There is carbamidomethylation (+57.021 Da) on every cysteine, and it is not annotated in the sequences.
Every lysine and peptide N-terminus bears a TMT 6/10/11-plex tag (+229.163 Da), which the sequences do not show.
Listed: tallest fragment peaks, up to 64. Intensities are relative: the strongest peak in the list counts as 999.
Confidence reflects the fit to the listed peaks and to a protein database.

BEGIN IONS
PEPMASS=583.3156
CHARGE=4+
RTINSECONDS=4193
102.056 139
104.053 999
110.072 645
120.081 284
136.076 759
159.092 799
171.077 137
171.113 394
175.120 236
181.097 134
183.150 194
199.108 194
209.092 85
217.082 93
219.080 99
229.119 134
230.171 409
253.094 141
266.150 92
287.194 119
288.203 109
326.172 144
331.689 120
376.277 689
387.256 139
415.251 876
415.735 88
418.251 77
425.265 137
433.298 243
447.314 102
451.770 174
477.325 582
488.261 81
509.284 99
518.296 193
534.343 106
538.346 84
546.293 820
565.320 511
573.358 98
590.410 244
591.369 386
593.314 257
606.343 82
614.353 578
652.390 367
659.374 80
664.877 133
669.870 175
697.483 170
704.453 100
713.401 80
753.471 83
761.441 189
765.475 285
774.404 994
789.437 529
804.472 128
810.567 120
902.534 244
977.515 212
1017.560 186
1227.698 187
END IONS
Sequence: GQMIDMPTPLDHINLHIR
Assignment confidence: very high
Calculated mass: 2329.2238 Da
Precursor error: +4.1 ppm
Matched intensity: 54%
Backbone bonds with an ion: 16 of 17
From protein: alpha-glucosidase (LOC100694894, A0A669DNW1)
Residues whose order the peaks leave open: P9-L10
Matched peaks:
  175.120 y1
  288.203 y2
  425.265 y3
  538.346 y4
  652.390 y5
  765.475 y6
  902.534 y7
  451.770 y7++
  1017.560 y8
  509.284 y8++
  1227.698 y10
  614.353 y10++
  664.877 y11++
  713.401 y12++
  287.194 b1
  415.251 b2
  546.293 b3
  659.374 b4
  774.404 b5
  387.256 a2
  518.296 a3
  171.113 int(PT-CO)
  181.097 int(PT-H2O)
  199.108 int(PT)
  229.119 int(ID)
  253.094 int(DH)
  326.172 int(PLD)
  104.053 Imm-M
  110.072 Imm-H
  230.171 whole tag

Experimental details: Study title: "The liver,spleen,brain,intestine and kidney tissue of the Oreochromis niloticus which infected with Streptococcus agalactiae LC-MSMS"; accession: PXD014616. The sample is from Oreochromis niloticus niloticus. Sample conditions: fraction: 5. Protease: trypsin. Fragmentation was carried out by HCD, with Q Exactive as the instrument.